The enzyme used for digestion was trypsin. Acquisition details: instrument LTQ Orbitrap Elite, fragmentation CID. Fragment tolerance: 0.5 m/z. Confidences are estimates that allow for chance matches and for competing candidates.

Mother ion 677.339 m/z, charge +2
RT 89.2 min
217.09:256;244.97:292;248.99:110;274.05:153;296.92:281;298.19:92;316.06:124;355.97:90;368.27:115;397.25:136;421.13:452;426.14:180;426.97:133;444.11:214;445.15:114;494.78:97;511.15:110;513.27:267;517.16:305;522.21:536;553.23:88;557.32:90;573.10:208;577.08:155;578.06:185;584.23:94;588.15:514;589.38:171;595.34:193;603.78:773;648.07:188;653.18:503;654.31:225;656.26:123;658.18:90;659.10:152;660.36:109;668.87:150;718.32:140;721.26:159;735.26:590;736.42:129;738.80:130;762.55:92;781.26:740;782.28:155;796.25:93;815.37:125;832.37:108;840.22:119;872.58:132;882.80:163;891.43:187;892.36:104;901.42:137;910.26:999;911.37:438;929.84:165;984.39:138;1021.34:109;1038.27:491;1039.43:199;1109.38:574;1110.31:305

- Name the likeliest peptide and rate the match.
  FPAQEQMTFVR (almost certain, 99%)

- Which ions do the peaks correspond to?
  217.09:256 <unassigned>;244.97:292 <b2>;248.99:110 <unassigned>;274.05:153 <y2>;296.92:281 <unassigned>;298.19:92 <unassigned>;316.06:124 <b3>;355.97:90 <unassigned>;368.27:115 <unassigned>;397.25:136 <unassigned>;421.13:452 <y3>;426.14:180 <b4-H2O>;426.97:133 <unassigned>;444.11:214 <b4>;445.15:114 <unassigned>;494.78:97 <unassigned>;511.15:110 <unassigned>;513.27:267 <unassigned>;517.16:305 <unassigned>;522.21:536 <y4>;553.23:88 <unassigned>;557.32:90 <unassigned>;573.10:208 <b5>;577.08:155 <unassigned>;578.06:185 <unassigned>;584.23:94 <unassigned>;588.15:514 <unassigned>;589.38:171 <unassigned>;595.34:193 <unassigned>;603.78:773 <y10(2+)>;648.07:188 <unassigned>;653.18:503 <y5>;654.31:225 <y5 isotope>;656.26:123 <unassigned>;658.18:90 <unassigned>;659.10:152 <unassigned>;660.36:109 <unassigned>;668.87:150 <unassigned>;718.32:140 <unassigned>;721.26:159 <unassigned>;735.26:590 <unassigned>;736.42:129 <unassigned>;738.80:130 <unassigned>;762.55:92 <unassigned>;781.26:740 <y6>;782.28:155 <y6 isotope>;796.25:93 <unassigned>;815.37:125 <unassigned>;832.37:108 <b7>;840.22:119 <unassigned>;872.58:132 <unassigned>;882.80:163 <unassigned>;891.43:187 <unassigned>;892.36:104 <unassigned>;901.42:137 <unassigned>;910.26:999 <y7>;911.37:438 <y7 isotope>;929.84:165 <unassigned>;984.39:138 <unassigned>;1021.34:109 <y8-NH3>;1038.27:491 <y8>;1039.43:199 <y8 isotope>;1109.38:574 <y9>;1110.31:305 <y9 isotope>

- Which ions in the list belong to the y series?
  y2, y3, y4, y5, y6, y7, y8, y9 and y10.

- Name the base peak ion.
  m/z 910.26, ion y7, the last 7 residues (EQMTFVR), charge 1+.